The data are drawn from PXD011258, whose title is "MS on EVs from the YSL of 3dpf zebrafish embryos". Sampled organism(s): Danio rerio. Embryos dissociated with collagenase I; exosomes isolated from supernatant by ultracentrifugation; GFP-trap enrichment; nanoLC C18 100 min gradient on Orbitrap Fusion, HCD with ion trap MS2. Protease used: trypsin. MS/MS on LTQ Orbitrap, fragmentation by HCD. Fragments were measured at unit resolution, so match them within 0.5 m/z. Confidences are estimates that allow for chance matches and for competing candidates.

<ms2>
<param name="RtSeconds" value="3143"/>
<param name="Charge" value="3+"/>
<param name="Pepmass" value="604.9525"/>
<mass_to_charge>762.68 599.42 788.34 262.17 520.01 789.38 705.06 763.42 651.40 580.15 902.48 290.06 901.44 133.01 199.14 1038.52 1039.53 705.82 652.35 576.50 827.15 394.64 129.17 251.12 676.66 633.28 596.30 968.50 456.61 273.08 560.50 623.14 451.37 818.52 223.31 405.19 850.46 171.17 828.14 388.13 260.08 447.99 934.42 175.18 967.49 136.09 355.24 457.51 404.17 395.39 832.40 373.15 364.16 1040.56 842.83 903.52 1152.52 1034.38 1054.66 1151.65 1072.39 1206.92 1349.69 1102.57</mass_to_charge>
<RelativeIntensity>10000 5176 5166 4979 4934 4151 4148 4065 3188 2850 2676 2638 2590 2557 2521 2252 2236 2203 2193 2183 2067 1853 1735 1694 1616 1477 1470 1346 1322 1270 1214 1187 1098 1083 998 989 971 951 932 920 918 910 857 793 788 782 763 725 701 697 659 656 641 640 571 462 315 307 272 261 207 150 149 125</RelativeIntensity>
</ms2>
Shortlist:
* C(+57.02)EDGSLIHIHAANYGR: 99%
Mods: carbamidomethylation on C1
Calculated mass: 1811.8373 Da
Bonds covered: 11 of 15
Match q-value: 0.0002
Observed mass: 1811.836 Da
Residues the ladder does not order: S5-L6, A12-G15
Fragment ions:
ion	m/z
a1	133.01
imm(Y)	136.09
y1	175.18
a2	262.17
b2-NH3	273.08
b2	290.06
y7²⁺	394.64
b3	405.19
y8²⁺	451.37
b8²⁺	456.61
y9²⁺	520.01
y10²⁺	576.50
y5	580.15
y6-H2O or y11²⁺	633.28
y6	651.40
y12²⁺	676.66
y13²⁺	705.06
y14²⁺	762.68
y7	788.34
y15²⁺	827.15
y8	901.44
y9	1038.52
y10	1151.65